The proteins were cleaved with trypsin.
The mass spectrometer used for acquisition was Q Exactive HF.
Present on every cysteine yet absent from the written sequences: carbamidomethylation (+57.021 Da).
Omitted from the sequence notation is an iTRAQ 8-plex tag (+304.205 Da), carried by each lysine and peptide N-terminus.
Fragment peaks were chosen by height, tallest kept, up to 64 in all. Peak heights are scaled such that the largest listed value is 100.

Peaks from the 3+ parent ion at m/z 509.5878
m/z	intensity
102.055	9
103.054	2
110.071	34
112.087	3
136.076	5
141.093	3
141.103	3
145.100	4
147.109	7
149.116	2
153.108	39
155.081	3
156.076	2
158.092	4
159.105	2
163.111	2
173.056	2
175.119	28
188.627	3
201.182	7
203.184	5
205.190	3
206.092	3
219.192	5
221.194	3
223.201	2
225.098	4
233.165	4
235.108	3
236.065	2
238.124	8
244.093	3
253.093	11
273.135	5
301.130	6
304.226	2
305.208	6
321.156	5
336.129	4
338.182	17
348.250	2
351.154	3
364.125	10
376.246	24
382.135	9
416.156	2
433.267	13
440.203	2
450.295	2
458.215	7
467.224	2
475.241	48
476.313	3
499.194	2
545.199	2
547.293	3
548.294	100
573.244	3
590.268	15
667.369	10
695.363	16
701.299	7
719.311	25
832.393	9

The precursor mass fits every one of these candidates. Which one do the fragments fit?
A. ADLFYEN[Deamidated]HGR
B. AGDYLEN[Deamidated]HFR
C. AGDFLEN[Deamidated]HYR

C. Ion matches (b and y): 2 for A, 4 for B and 11 for C.

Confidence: 0.99
Fragment ions:
548.294	b3
475.241	y3
110.071	imm. H
175.119	y1
719.311	y5
376.246	b1
338.182	y2
695.363	b4
590.268	y4
433.267	b2
253.093	int N[Deamidated]H
667.369	a4
364.125	int EN[Deamidated]H-H2O
102.055	imm. E
382.135	int EN[Deamidated]H
832.393	y6
238.124	y3(2+)
458.215	y3-NH3
701.299	y5-H2O
301.130	int HY
321.156	y2-NH3
273.135	int HY-CO
136.076	imm. Y
158.092	y1-NH3
225.098	int N[Deamidated]H-CO
573.244	y4-NH3
351.154	y5-H2O(2+)
112.087	imm. R-NH3
416.156	int N[Deamidated]HY
545.199	int EN[Deamidated]HY
173.056	int GD